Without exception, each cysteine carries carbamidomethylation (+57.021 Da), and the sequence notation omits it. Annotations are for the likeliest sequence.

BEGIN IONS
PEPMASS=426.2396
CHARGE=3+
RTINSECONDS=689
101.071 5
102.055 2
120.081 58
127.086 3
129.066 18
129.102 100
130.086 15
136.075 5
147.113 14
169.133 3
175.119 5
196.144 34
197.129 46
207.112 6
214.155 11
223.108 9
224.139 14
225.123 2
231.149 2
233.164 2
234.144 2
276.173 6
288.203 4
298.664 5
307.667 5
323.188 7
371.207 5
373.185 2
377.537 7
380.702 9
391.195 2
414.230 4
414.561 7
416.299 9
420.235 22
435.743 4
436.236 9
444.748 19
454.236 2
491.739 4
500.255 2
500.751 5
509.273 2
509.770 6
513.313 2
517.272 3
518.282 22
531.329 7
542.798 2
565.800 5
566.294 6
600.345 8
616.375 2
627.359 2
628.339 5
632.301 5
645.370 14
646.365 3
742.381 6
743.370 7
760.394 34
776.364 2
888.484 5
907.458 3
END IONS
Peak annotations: y1 (147.113); y3 (416.299); y4 (531.329); y5 (645.370); y5^2 (323.188); y6 (760.394); y6^2 (380.702); y7 (888.484); y7^2 (444.748); y8^2 (518.282); b9^2 (565.800); y1-H2O (129.102); y1-NH3 (130.086); y4-H2O (513.313); y5-H2O (627.359); y5-NH3 (628.339); y6-H2O (742.381); y6-NH3 (743.370); y7-H2O^2 (435.743); y7-NH3^2 (436.236); y8-H2O^2 (509.273); y8-NH3^2 (509.770); b2-H2O (224.139); b2-NH3 (225.123); b3-H2O (371.207); b5-H2O^2 (307.667); b8-H2O^2 (500.255); b8-NH3^2 (500.751); a1 (101.071); a2 (214.155); precursor-H2O^3 (420.235); FK internal (276.173); FKD internal (391.195); imm. F (120.081)
Assignment: QIFKDNDRLK [99%]
Mods: none; Chemical formula: C56H93N17O17; Calculated mass: 1275.6935 Da; Bonds covered: 7 of 9; Measured neutral mass: 1275.697 Da

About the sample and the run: Species: Homo sapiens. Sample details: material: ejaculated spermatozoa. The digest was prepared with trypsin. Peptides were fragmented with HCD.